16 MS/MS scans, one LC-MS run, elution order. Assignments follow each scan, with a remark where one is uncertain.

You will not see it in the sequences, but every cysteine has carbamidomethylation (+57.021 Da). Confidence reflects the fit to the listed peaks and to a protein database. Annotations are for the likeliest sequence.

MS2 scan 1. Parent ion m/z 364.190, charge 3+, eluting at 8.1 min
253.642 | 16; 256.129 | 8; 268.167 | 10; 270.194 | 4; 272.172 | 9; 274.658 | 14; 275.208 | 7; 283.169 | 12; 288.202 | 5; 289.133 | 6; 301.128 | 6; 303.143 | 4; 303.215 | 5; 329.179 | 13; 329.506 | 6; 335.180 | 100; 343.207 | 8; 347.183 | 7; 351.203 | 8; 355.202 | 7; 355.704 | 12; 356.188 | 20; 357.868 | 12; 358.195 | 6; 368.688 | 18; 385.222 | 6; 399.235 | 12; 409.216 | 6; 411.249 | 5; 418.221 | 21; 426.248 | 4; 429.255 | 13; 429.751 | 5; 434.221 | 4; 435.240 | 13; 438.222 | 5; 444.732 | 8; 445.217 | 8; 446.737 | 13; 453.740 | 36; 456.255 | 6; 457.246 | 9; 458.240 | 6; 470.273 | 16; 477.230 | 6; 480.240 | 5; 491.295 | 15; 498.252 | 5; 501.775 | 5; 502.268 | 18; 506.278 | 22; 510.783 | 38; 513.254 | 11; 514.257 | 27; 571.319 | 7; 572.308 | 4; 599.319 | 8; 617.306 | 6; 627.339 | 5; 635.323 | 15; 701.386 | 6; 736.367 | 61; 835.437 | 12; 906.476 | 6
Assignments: 253.64 is y4(2+), 256.13 is b3, 268.17 is int PAV, 275.21 is y2, 335.18 is y9(3+), 355.20 is b4, 368.69 is y6(2+), 409.22 is y7-H2O(2+), 418.22 is y7(2+), 435.24 is y3, 444.73 is y8-H2O(2+), 453.74 is y8(2+), 502.27 is y9(2+), 506.28 is y4, 617.31 is y5-H2O, 635.32 is y5, 736.37 is y6, 835.44 is y7, 906.48 is y8
Peptide: SPAVTEACKK, 99%

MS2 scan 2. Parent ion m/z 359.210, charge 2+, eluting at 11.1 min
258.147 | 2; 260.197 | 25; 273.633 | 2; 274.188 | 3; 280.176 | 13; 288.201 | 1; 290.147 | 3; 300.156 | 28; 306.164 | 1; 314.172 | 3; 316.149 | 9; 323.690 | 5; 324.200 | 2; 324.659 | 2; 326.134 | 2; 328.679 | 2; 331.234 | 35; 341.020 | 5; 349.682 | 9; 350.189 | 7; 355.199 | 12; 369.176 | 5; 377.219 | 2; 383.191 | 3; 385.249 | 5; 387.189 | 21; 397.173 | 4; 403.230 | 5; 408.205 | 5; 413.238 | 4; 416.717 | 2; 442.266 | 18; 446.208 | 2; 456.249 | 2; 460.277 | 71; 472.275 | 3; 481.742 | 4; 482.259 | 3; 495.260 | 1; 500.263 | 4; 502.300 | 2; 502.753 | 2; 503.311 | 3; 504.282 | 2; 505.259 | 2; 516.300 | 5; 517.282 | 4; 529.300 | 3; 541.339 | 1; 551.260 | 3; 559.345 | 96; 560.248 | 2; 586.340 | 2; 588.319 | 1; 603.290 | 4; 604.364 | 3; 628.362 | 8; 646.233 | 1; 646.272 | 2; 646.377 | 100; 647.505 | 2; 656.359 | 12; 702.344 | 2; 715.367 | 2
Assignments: 258.15 is b3, 260.20 is y2, 280.18 is y5(2+), 300.16 is int VEA, 314.17 is int EAL, 316.15 is int SVE, 323.69 is y6(2+), 331.23 is y3, 369.18 is b4-H2O, 387.19 is b4, 413.24 is int VEAL, 442.27 is y4-H2O, 460.28 is y4, 541.34 is y5-H2O, 559.35 is y5, 628.36 is y6-H2O, 646.38 is y6
Peptide: ASVEALK, 95%

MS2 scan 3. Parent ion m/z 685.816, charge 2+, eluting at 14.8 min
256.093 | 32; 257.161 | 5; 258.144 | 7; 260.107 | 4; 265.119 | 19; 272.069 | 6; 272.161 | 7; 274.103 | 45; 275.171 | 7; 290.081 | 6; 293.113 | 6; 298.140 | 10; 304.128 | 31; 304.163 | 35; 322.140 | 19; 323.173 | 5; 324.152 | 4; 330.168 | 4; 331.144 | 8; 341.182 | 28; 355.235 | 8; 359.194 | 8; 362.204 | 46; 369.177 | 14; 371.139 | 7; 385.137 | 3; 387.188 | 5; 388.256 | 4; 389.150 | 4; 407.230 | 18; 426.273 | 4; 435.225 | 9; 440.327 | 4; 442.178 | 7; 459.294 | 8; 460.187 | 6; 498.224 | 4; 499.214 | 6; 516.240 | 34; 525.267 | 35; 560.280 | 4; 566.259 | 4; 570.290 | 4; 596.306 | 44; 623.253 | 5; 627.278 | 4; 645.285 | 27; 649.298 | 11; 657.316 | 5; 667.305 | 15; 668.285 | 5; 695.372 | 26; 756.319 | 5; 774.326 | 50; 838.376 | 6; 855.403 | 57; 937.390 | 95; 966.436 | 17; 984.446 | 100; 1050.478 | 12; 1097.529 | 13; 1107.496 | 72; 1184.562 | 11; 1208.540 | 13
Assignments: 256.09 is b3-H2O, 257.16 is y2-H2O, 258.14 is y2-NH3, 260.11 is int CV, 272.07 is int EC-H2O, 274.10 is b3, 275.17 is y2, 290.08 is int EC, 304.13 is int AYS-H2O, 322.14 is int AYS, 330.17 is int SIE, 331.14 is int CVA, 359.19 is a4, 362.20 is y3, 369.18 is b4-H2O, 371.14 is int ECV-H2O, 387.19 is b4, 389.15 is int ECV, 460.19 is int ECVA, 498.22 is b5-H2O, 525.27 is y4, 596.31 is y5, 695.37 is y6, 838.38 is y7-NH3, 855.40 is y7, 966.44 is y8-H2O, 984.45 is y8, 1097.53 is y9, 1184.56 is y10
Peptide: ADSIECVAYSQK, 99%

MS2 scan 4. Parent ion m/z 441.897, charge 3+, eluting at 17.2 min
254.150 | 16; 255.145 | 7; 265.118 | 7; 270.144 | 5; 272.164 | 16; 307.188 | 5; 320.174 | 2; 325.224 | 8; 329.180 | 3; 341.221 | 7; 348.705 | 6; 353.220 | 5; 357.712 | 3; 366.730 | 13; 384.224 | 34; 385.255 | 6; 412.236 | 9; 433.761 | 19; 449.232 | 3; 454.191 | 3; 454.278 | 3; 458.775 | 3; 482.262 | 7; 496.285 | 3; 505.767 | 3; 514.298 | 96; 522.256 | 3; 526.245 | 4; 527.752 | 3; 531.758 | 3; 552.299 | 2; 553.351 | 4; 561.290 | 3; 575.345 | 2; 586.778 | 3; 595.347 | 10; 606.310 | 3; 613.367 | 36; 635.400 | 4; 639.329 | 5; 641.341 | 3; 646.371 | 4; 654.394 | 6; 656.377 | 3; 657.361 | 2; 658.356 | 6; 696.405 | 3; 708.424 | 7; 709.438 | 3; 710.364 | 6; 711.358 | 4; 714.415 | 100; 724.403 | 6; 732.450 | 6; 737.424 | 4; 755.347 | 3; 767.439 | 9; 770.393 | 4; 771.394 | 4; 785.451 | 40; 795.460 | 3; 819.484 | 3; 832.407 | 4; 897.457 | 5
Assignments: 265.12 is a2, 366.73 is y6(2+), 458.78 is y8(2+), 635.40 is y5, 732.45 is y6, 819.48 is y7
Peptide: YEDPSPPHLIR, 65% / YEDPSPPHLLR, 25%
The sequence fits with Ile and with Leu.

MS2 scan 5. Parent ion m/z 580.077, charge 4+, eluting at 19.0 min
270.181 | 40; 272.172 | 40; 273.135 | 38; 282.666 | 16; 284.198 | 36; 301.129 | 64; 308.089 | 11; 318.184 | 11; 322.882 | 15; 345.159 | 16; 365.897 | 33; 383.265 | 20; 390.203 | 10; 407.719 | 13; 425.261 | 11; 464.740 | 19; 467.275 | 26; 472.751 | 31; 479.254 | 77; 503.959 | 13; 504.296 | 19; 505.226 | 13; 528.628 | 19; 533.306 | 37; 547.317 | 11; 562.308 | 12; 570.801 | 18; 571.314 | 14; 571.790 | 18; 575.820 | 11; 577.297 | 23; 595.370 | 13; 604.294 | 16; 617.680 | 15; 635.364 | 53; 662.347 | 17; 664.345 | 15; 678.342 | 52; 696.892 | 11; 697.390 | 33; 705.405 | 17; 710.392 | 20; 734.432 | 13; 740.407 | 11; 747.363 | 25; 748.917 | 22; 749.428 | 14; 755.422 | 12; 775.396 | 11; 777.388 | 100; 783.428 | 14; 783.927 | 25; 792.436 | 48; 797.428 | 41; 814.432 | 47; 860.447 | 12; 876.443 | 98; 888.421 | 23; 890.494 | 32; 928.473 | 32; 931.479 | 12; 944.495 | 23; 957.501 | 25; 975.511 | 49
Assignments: 282.67 is b6(2+), 318.18 is b7(2+), 322.88 is y8(3+), 365.90 is y9(3+), 467.28 is b5, 528.63 is y15(3+), 575.82 is precursor-NH3(4+), 617.68 is y18(3+), 635.36 is b7, 696.89 is y13-NH3(2+), 697.39 is y21(3+), 705.41 is y13(2+), 734.43 is b8, 740.41 is y14-NH3(2+), 748.92 is y14(2+), 749.43 is y22(3+), 783.43 is y15-H2O(2+), 783.93 is y15-NH3(2+), 792.44 is y15(2+), 890.49 is b10-H2O
Peptide: ARPAAPAVSSGAADERVPLRGLR, 90%
Likely co-fragmented peptide: ALVVDDSLTAR (2+), giving 284.20 is b3, 383.27 is b4, 547.32 is y5, 662.35 is y6, 876.44 is y8, 975.51 is y9

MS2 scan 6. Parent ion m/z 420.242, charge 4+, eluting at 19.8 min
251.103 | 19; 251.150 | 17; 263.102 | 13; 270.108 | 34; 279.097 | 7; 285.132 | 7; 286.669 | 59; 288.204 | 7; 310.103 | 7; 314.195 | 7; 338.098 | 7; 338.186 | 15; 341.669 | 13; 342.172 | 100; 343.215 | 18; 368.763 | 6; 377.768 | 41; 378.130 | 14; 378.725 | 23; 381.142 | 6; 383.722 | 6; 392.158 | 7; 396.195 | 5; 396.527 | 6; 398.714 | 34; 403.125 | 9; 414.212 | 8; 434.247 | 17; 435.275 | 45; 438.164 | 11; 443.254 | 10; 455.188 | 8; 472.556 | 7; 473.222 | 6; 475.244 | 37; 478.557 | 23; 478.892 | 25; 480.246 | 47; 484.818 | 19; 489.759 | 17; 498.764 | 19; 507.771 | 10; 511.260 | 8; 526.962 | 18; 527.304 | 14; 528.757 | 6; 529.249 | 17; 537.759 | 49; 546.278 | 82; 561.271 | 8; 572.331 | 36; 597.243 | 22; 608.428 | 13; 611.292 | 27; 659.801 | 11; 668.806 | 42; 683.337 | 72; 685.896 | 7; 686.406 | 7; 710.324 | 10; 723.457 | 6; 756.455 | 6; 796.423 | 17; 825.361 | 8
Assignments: 377.77 is y6(2+), 396.20 is b7-H2O(2+), 435.28 is y7(2+), 484.82 is y8(2+), 526.96 is y13(3+), 597.24 is b5, 685.90 is y11(2+), 710.32 is b6
Peptide: VAHECIVDLRPLKK, 90%
Likely co-fragmented peptide: GQGPDFDYLHAHYR (4+), giving 455.19 is b5, 546.28 is y4, 683.34 is y5, 796.42 is y6

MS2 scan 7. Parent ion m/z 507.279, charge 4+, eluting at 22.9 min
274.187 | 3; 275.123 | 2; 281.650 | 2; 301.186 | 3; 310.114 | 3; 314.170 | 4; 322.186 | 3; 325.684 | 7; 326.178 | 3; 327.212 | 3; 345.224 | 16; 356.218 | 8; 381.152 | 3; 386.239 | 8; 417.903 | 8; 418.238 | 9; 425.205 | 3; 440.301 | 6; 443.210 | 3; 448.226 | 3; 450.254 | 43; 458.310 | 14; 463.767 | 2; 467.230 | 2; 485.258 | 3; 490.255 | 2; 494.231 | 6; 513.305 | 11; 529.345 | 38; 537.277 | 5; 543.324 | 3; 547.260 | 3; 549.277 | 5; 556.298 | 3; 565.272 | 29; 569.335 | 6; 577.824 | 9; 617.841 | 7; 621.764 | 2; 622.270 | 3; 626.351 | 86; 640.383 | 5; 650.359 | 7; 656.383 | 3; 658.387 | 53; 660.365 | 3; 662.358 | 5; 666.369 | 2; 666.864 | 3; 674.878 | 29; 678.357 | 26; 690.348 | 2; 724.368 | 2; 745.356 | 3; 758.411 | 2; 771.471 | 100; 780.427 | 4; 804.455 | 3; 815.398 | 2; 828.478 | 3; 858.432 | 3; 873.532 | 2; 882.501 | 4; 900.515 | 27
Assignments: 310.11 is int HGD, 322.19 is b3, 381.15 is int AHGD, 417.90 is y10(3+), 418.24 is y10(3+) 13C, 450.25 is y11(3+), 463.77 is y7(2+), 494.23 is b5, 513.31 is y8(2+), 537.28 is a6, 547.26 is b6-H2O, 565.27 is b6, 577.82 is y9(2+), 617.84 is y10-NH3(2+), 626.35 is y10(2+), 650.36 is a7, 666.37 is y11-NH3(2+), 674.88 is y11(2+), 678.36 is b7
Peptide: LAHGDALPPEVFHTRPIR, 90%
Likely co-fragmented peptide: REGSDVTIITWSR (3+), giving 448.23 is y3, 549.28 is y4, 662.36 is y5, 858.43 is b8

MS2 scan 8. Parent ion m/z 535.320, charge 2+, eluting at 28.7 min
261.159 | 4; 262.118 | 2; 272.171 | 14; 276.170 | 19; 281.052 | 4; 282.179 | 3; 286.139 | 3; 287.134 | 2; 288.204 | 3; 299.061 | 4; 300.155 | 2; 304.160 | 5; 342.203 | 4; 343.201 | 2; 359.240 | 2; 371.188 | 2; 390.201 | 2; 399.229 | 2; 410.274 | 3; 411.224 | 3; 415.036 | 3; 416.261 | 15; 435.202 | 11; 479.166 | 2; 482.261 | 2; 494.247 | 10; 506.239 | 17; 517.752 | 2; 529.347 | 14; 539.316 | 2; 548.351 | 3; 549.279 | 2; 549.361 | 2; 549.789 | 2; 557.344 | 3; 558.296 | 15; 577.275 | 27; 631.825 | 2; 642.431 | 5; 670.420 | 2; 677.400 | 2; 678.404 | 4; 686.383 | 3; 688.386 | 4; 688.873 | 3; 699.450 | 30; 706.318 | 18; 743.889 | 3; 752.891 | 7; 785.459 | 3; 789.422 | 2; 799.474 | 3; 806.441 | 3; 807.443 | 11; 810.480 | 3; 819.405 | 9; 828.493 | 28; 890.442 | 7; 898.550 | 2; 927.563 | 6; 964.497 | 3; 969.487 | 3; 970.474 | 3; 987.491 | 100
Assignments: 286.14 is int VEG, 288.20 is y2, 300.16 is int AVE, 359.24 is y3, 371.19 is b4, 416.26 is y4, 529.35 is y5, 642.43 is y6, 699.45 is y7, 810.48 is y8-H2O, 828.49 is y8, 927.56 is y9
Peptide: AAVEGLLGALR, 99%
Likely co-fragmented peptide: VELFKPALEAAMER (3+), giving 304.16 is y2, 342.20 is b3, 435.20 is y3, 506.24 is y4, 577.28 is y5, 706.32 is y6, 785.46 is b7, 819.41 is y7, 890.44 is y8, 987.49 is y9

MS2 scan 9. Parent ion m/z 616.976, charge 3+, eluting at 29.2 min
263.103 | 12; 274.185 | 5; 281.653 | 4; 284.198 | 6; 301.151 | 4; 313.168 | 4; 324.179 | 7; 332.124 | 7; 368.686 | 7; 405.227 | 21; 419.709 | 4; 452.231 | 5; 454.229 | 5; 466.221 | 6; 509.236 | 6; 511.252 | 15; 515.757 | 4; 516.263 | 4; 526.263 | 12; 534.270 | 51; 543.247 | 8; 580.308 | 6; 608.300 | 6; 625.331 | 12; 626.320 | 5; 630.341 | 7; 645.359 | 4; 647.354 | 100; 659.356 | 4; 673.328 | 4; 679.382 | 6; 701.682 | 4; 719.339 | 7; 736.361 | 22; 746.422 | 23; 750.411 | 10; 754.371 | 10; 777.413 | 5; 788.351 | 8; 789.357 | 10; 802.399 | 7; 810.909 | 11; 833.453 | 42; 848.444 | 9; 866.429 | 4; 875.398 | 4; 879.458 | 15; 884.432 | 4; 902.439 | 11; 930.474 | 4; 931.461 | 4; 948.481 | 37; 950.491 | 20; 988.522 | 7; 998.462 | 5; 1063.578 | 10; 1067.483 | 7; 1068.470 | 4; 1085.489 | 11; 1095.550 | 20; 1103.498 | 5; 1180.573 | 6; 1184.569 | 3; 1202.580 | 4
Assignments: 263.10 is int FD, 274.19 is y2, 301.15 is int KDG, 324.18 is y5(2+), 368.69 is b7-H2O(2+), 405.23 is y3, 454.23 is b4-H2O, 511.25 is b5-H2O, 516.26 is y4-H2O, 534.27 is y4, 543.25 is b10-H2O(2+), 608.30 is b6-H2O, 647.35 is y5, 736.36 is b7-H2O, 746.42 is y6, 754.37 is b7, 802.40 is y14-NH3(2+), 810.91 is y14(2+), 833.45 is y7, 930.47 is y8-H2O, 931.46 is y8-NH3, 948.48 is y8, 998.46 is b9-H2O, 1085.49 is b10-H2O, 1095.55 is y9, 1103.50 is b10
Peptide: EVKDGPQFDSVLEMVR, 99%
Likely co-fragmented peptide: AVLAEAVEYLR (2+), giving 284.20 is b3, 580.31 is y4, 750.41 is y6, 879.46 is y7, 950.49 is y8, 1063.58 is y9

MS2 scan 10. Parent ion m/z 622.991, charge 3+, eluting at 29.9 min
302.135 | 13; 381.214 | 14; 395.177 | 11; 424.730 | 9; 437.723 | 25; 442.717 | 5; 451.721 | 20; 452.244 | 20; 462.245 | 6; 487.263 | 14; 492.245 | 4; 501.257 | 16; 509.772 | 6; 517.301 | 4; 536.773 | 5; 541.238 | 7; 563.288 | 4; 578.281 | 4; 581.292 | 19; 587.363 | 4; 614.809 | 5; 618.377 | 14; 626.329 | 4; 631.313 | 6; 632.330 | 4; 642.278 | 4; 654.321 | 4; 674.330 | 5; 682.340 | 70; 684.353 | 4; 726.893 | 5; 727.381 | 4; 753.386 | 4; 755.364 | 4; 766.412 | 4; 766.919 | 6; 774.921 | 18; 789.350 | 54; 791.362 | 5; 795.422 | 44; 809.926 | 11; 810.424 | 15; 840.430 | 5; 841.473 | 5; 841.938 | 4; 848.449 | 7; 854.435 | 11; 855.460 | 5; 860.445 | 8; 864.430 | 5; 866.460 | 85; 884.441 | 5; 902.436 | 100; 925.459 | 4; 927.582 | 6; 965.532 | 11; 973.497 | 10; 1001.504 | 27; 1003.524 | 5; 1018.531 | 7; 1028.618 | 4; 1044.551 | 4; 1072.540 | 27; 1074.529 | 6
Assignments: 302.14 is int TEA, 381.21 is y3, 395.18 is b7(2+), 424.73 is y8-H2O(2+), 442.72 is b8-H2O(2+), 451.72 is b8(2+), 452.24 is y4, 462.25 is b4, 492.25 is b9-H2O(2+), 501.26 is b9(2+), 536.77 is b10(2+), 563.29 is y5-H2O, 581.29 is y5, 674.33 is b6, 682.34 is y6, 789.35 is b7, 795.42 is y7, 809.93 is y15(2+), 810.42 is y15(2+) 13C, 848.45 is y8-H2O, 860.45 is y16(2+), 866.46 is y8, 902.44 is b8, 965.53 is y9, 1001.50 is b9, 1044.55 is a10, 1072.54 is b10
Peptide: FTGRPDDLVALTEAYAK, 99%

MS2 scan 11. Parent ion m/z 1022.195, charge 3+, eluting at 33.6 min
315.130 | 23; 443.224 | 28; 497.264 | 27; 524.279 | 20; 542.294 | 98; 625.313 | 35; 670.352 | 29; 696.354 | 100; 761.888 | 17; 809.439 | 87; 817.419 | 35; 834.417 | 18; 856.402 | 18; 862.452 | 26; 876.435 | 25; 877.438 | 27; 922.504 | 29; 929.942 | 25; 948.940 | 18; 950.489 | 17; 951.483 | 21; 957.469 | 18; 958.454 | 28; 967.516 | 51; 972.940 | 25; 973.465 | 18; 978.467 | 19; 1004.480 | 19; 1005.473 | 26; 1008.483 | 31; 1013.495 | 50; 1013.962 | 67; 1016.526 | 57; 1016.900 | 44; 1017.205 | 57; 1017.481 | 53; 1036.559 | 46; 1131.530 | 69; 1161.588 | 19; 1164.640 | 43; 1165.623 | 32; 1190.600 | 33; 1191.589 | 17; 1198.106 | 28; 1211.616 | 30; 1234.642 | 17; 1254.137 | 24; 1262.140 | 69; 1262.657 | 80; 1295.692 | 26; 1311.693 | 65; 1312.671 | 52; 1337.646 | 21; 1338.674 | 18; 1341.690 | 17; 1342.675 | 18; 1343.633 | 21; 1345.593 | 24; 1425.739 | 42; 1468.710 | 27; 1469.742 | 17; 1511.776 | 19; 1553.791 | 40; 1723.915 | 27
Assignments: 315.13 is b4, 443.22 is b5, 497.26 is y4, 524.28 is b6-H2O, 542.29 is b6, 625.31 is y5, 670.35 is b8, 696.35 is y6, 809.44 is y7, 817.42 is b9, 862.45 is y15(2+), 877.44 is b18(2+), 922.50 is y8, 967.52 is y17(2+), 1016.53 is precursor-NH3(3+), 1017.48 is b11, 1036.56 is y9, 1131.53 is b12, 1164.64 is y10, 1198.11 is y21(2+), 1211.62 is b24-H2O(2+), 1262.14 is y23(2+), 1311.69 is y11, 1341.69 is b14, 1425.74 is y12, 1511.78 is b16, 1553.79 is y13, 1723.92 is y15
Peptide: GAADKVGAFAENPLGLQNFQNIIAQNHAR, 99%

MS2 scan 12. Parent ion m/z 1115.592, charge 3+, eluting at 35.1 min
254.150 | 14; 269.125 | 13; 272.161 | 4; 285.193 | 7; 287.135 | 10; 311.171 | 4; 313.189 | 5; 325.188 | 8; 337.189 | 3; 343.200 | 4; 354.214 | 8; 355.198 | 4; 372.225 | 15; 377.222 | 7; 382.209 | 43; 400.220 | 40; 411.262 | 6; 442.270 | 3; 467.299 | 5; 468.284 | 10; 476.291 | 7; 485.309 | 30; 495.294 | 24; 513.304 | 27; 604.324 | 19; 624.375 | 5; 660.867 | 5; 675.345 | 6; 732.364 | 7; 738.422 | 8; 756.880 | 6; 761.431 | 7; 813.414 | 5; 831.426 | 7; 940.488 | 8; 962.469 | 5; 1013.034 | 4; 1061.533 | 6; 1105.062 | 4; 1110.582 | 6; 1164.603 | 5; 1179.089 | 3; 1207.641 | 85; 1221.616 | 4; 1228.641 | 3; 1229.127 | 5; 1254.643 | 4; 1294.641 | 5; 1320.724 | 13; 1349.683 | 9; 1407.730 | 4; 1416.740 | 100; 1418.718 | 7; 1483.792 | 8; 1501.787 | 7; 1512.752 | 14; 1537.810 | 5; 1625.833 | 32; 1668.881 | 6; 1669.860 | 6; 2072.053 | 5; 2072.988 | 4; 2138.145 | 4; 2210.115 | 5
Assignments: 254.15 is b3-H2O, 272.16 is b3, 287.14 is int SAAG, 313.19 is int AAGI, 325.19 is b4-H2O, 343.20 is b4, 355.20 is int PGLS, 372.23 is a5, 377.22 is y3, 382.21 is b5-H2O, 400.22 is b5, 476.29 is y4, 485.31 is a6, 495.29 is b6-H2O, 513.30 is b6, 604.32 is y11(2+), 624.38 is int PQVTVV, 660.87 is y12(2+), 738.42 is b8, 940.49 is y8, 1013.03 is b22(2+), 1105.06 is y22(2+), 1110.58 is y10, 1207.64 is y11, 1254.64 is y25(2+), 1320.72 is y12, 1407.73 is y28-H2O(2+), 1416.74 is y28(2+), 1483.79 is y13, 1501.79 is y30(2+), 1537.81 is y14-NH3, 1668.88 is y16, 2072.05 is y21, 2138.15 is b23
Peptide: LSAAGIPQVTVVHGSSTAGGAYLPGLSDYVVMVK, 90%

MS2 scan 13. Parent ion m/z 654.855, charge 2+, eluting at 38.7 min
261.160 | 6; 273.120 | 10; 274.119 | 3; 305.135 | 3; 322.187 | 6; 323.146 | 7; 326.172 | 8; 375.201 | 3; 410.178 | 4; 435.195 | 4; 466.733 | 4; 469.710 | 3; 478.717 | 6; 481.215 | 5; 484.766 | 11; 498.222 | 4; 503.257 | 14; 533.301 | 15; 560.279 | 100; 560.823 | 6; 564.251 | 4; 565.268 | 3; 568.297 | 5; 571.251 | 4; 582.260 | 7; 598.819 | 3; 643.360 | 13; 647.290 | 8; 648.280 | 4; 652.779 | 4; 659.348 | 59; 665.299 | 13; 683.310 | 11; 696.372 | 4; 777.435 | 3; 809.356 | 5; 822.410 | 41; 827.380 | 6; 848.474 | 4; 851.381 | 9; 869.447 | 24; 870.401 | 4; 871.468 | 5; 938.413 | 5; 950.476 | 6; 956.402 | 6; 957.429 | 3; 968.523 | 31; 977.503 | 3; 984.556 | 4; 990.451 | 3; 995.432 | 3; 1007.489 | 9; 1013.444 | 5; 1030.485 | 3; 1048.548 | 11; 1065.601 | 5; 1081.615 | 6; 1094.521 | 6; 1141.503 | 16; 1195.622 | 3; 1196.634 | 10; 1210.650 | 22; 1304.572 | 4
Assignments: 261.16 is b2, 777.44 is y6, 848.47 is y7, 1048.55 is y9, 1195.62 is y10
Peptide: IFAEALTMVWK, 90%
Likely co-fragmented peptide: NAHSATTWSGQYVGGAEAR (3+), giving 323.15 is b3, 375.20 is y3, 410.18 is b4, 481.22 is b5, 503.26 is y5, 560.28 is y6, 659.35 is y7, 683.31 is b7, 822.41 is y8, 950.48 is y9, 1007.49 is y10, 1013.44 is b10, 1094.52 is y11, 1141.50 is b11, 1304.57 is b12

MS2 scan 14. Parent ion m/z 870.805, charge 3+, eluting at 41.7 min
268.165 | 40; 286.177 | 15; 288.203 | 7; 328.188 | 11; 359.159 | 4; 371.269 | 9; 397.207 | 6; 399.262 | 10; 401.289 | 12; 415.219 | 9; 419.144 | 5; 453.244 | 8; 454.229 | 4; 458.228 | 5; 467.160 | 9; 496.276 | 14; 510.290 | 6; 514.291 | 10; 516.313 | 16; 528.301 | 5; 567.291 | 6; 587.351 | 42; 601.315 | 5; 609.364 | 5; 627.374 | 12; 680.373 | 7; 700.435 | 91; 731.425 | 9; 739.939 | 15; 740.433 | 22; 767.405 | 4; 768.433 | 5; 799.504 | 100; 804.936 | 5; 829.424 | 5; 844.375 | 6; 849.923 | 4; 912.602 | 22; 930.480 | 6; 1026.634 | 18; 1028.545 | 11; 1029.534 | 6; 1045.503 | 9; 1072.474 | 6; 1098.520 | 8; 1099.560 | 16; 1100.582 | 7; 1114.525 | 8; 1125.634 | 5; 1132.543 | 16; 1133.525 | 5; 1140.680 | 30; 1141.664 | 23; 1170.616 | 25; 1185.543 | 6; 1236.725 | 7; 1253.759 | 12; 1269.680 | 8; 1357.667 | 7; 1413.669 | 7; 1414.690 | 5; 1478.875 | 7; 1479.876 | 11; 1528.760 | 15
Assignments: 268.17 is b3-H2O, 286.18 is b3, 288.20 is y2, 328.19 is int VID, 371.27 is a4, 399.26 is b4, 401.29 is y3, 415.22 is int SVID, 419.14 is int SDTD, 453.24 is int PQLN, 496.28 is b5-H2O, 514.29 is b5, 516.31 is y4, 567.29 is int PQLNN, 587.35 is y5, 609.36 is b6-H2O, 627.37 is b6, 680.37 is int PQLNNL, 700.44 is y6, 731.43 is y13-NH3(2+), 739.94 is y13(2+), 799.50 is y7, 829.42 is b8, 912.60 is y8, 930.48 is b9, 1026.63 is y9, 1045.50 is b10, 1114.53 is b11-H2O, 1132.54 is b11, 1140.68 is y10, 1236.73 is y11-NH3, 1253.76 is y11, 1357.67 is b13, 1478.88 is y13, 1479.88 is y13 13C
Peptide: VSVIDLSDTDSPQLNNLVIADILR, 99%

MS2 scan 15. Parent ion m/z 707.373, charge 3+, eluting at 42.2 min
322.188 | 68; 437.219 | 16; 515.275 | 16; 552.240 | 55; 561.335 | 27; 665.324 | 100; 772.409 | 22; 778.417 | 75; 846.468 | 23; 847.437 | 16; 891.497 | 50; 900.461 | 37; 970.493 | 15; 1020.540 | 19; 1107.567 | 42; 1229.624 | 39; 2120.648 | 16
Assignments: 322.19 is y2, 437.22 is y3, 552.24 is y4, 665.32 is y5, 772.41 is b8, 778.42 is y6, 891.50 is y7, 900.46 is b9, 1020.54 is y8, 1107.57 is y9, 1229.62 is b12
Peptide: GKPVTSAMQLSEILLDDFR, 99%

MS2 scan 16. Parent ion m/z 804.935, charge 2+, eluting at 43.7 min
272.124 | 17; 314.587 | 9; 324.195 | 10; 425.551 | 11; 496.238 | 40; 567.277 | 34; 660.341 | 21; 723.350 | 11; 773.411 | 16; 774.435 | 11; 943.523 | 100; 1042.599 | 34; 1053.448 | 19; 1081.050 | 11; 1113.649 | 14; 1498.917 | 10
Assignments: 272.12 is int VGD, 324.20 is b3, 496.24 is b5, 567.28 is b6, 660.34 is y6, 773.41 is y7, 943.52 is y9, 1042.60 is y10
Peptide: [Gln->pyro-Glu]-QLVGDAVGLLDALGER, 90%

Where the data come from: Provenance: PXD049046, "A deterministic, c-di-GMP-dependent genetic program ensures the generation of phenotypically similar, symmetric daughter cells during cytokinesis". The material is from Myxococcus xanthus. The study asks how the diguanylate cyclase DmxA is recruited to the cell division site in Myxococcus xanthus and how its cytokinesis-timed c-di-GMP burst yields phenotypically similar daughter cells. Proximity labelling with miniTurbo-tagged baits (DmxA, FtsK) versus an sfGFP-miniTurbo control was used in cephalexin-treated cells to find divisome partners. Cells with biotin 100 µM and cephalexin 35 µg/ml for 4 h; RIPA lysis, streptavidin bead enrichment, on-bead trypsin digest, C18 desalting; nanoLC C18 40 min gradient, Orbitrap Exploris 480, data-dependent acquisition. Sample details: material: cells; treatment: biotin 100 µM and cephalexin 35 µg/ml; time: 4 h; medium: 1% CTT liquid medium; extract: streptavidin enrichment of biotinylated proteins, on-bead tryptic digest. The sample was digested using trypsin. These are HCD spectra acquired on Orbitrap Exploris 480.